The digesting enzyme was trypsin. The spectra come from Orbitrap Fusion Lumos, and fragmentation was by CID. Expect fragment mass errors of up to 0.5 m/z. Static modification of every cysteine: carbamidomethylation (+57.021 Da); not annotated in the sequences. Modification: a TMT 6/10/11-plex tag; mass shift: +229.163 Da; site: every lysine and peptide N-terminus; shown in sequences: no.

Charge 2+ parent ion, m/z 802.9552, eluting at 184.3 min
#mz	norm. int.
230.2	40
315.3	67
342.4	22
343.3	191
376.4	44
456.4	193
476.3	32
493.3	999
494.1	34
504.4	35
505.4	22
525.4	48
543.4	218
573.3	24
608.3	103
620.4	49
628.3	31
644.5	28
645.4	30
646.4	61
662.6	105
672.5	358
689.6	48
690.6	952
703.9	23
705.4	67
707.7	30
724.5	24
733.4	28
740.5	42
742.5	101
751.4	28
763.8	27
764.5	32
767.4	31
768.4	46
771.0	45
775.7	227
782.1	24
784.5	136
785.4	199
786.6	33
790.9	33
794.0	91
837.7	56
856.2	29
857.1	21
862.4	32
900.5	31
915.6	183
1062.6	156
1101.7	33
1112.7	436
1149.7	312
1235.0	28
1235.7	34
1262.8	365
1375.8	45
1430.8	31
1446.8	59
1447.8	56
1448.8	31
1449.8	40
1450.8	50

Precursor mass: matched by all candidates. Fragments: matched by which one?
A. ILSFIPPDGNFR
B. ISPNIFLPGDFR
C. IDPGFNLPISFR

Candidate A.

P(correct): 0.99
Fragment ions:
* 315.3 = a1
* 343.3 = b1
* 456.4 = b2
* 476.3 = y4-NH3
* 493.3 = y4
* 494.1 = y4 M+1
* 525.4 = b3-H2O
* 543.4 = b3
* 608.3 = y5
* 662.6 = a4
* 672.5 = b4-H2O
* 690.6 = b4
* 705.4 = y6
* 775.7 = a5
* 784.5 = y7-H2O
* 785.4 = y7-NH3 or b5-H2O
* 794.0 = precursor-H2O(2+)
* 900.5 = b6
* 915.6 = y8
* 1062.6 = y9
* 1112.7 = b8
* 1149.7 = y10
* 1262.8 = y11
* 1430.8 = b11